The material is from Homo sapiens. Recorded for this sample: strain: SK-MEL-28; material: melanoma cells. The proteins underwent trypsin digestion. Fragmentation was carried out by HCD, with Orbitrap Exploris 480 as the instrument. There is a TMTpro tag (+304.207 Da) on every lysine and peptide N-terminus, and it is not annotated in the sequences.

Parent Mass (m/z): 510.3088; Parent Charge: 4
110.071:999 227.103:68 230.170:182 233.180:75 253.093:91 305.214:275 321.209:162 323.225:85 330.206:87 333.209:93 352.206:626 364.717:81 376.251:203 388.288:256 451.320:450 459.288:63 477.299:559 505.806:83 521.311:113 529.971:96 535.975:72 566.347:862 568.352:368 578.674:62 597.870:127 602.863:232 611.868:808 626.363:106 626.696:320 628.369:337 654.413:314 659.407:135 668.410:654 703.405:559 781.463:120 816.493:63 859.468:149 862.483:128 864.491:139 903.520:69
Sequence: ATPEKSLHDK
Match confidence: 99%
Modified residues: only the fixed ones
Elemental formula: C72[13C]21H155N17[15N]6O26
Theoretical neutral mass: 2037.2040 Da
Explained intensity: 68%
Protein: DNA topoisomerase 2-beta (TOP2B, Q02880)
Position in protein: 1430-1439
Organism: Homo sapiens
Residues the ladder does not order: P3-K5
Labelled peaks: 110.071 -> imm H | 227.103 -> internal-PE | 253.093 -> internal-HD | 305.214 -> tag ion | 352.206 -> y3²⁺ | 376.251 -> b1 | 451.320 -> y1 | 459.288 -> b2-H2O | 477.299 -> b2 | 505.806 -> precursor-H2O⁴⁺ | 521.311 -> y8³⁺ | 529.971 -> b9³⁺ | 566.347 -> y2 | 568.352 -> b5²⁺ | 602.863 -> b6-H2O²⁺ | 611.868 -> b6²⁺ | 659.407 -> b7-H2O²⁺ | 668.410 -> b7²⁺ | 781.463 -> y8²⁺ | 816.493 -> y4 | 903.520 -> y5